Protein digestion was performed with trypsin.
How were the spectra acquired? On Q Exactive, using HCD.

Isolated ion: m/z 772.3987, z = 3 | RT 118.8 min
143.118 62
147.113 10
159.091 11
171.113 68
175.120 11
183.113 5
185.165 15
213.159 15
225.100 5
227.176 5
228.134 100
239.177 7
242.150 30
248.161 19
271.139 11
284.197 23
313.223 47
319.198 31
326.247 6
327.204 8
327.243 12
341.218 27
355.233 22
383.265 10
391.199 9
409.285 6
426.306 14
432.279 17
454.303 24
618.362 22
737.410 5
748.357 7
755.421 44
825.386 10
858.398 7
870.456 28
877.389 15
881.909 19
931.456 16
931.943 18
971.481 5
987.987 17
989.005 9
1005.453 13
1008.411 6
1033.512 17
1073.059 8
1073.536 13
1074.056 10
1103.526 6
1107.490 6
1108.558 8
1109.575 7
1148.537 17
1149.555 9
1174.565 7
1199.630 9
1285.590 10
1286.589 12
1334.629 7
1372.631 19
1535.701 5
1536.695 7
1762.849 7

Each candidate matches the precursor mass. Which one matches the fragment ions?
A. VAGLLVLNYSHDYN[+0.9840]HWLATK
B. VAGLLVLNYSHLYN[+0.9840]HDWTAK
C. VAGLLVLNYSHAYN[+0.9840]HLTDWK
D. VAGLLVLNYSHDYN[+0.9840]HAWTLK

The answer is VAGLLVLNYSHDYN[+0.9840]HWLATK, option A.

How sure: 0.99
Assigned peaks: a2 (143.118); y1 (147.113); imm. W (159.091); b2 (171.113); int. LV-CO (185.165); int. LV (213.159); int. SH (225.100); int. LL (227.176); b3 (228.134); int. AGL (242.150); y2 (248.161); int. GLL (284.197); a4 (313.223); y3 (319.198); int. LLV (326.247); int. VLN (327.204); b4 (341.218); int. AGLL (355.233); int. GLLV (383.265); int. LNY (391.199); a5 (426.306); y4 (432.279); b5 (454.303); y5 (618.362); y6-H2O (737.410); y6 (755.421); y13++ (825.386); y7 (870.456); y14++ (881.909); y15++ (931.456); y16++ (987.987); y8 (1033.512); y18++ (1073.059); y19++ (1108.558); y9 (1148.537); y10 (1285.590); y10 iso1 (1286.589); y11 (1372.631); y12 (1535.701); y12 iso1 (1536.695); y14 (1762.849)